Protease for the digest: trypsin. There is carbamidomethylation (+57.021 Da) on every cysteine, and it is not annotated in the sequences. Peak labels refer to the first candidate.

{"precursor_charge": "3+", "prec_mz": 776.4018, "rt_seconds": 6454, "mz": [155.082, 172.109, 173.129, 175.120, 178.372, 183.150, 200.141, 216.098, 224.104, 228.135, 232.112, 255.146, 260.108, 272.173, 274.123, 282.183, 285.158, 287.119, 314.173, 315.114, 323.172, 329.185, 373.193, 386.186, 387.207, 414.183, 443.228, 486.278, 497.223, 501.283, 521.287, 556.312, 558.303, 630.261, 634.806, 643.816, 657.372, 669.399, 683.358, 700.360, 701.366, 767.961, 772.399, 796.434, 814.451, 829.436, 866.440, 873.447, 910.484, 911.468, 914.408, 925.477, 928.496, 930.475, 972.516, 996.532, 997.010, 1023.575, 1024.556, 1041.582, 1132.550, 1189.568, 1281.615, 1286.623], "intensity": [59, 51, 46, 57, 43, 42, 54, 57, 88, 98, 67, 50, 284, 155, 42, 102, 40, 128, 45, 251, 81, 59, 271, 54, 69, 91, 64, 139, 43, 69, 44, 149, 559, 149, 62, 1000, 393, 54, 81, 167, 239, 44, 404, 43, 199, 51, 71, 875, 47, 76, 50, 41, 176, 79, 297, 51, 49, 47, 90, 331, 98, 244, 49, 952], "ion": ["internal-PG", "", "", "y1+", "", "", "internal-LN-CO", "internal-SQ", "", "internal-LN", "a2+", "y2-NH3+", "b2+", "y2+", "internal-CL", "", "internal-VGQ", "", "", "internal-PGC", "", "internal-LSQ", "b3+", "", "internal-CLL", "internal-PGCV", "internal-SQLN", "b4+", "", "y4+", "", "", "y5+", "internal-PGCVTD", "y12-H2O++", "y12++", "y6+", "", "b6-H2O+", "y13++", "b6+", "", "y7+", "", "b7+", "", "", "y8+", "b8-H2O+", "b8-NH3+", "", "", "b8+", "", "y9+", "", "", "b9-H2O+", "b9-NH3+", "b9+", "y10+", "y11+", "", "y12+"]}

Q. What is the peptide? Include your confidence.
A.
  VCLLSQLNLPGCVTDVGQTPR (99%)

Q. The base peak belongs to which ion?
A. The annotation at m/z 643.816 is y12++, which stands for the last 12 residues (PGCVTDVGQTPR), charge 2+.

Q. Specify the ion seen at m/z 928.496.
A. m/z 928.496, ion b8+, the first 8 residues (VCLLSQLN), charge 1+.

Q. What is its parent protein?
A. Uncharacterized protein (C24_LOCUS7997, A0A5S9WZ03), residues 898 to 918 (not unique: other genes encoding it, 4).

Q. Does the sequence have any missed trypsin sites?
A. The peptide contains none.